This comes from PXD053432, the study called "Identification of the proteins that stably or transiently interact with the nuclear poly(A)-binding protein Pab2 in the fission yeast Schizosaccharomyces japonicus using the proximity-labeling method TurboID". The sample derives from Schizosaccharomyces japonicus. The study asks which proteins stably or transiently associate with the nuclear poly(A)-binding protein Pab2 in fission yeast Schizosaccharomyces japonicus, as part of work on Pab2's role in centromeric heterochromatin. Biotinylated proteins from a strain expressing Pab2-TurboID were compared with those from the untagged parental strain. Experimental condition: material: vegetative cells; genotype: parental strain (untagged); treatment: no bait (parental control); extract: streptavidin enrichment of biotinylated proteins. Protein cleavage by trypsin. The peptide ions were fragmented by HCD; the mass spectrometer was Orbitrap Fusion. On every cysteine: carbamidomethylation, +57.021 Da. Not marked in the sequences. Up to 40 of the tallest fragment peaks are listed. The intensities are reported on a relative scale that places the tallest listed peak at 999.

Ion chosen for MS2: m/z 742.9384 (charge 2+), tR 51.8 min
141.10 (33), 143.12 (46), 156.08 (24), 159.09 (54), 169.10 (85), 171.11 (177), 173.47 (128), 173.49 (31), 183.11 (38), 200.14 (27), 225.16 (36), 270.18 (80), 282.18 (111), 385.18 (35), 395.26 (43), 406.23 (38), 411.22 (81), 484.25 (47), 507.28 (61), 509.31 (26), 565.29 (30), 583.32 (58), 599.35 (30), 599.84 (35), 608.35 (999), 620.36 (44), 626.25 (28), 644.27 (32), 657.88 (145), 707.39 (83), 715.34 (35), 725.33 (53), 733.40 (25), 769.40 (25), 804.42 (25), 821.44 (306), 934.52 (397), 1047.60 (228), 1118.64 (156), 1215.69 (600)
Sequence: AVVPAILNSITTTGK
How sure: 0.99
Other possibilities: none in contention
Mods: none | Chemical formula: C66H117N17O21 | Calculated monoisotopic mass: 1483.8610 Da | Error: +0.8 ppm | Intensity explained: 84% | Backbone bonds with an ion: 10 of 14 | Protein's organism: Schizosaccharomyces japonicus | Observed mass: 1483.862 Da | Order not fixed by the main ion series: A1-V2, T12-K15
Assigned peaks:
- 141.10: int PA-CO
- 143.12: a2+
- 169.10: int PA
- 171.11: b2+
- 270.18: b3+
- 282.18: int PAI
- 395.26: int PAIL
- 406.23: y4+
- 411.22: y8++
- 507.28: y5+
- 509.31: int PAILN
- 599.35: y12-H2O++
- 599.84: y12-NH3++
- 608.35: y12++
- 620.36: y6+
- 657.88: y13++
- 707.39: y7+
- 804.42: y8-NH3+
- 821.44: y8+
- 934.52: y9+
- 1047.60: y10+
- 1118.64: y11+
- 1215.69: y12+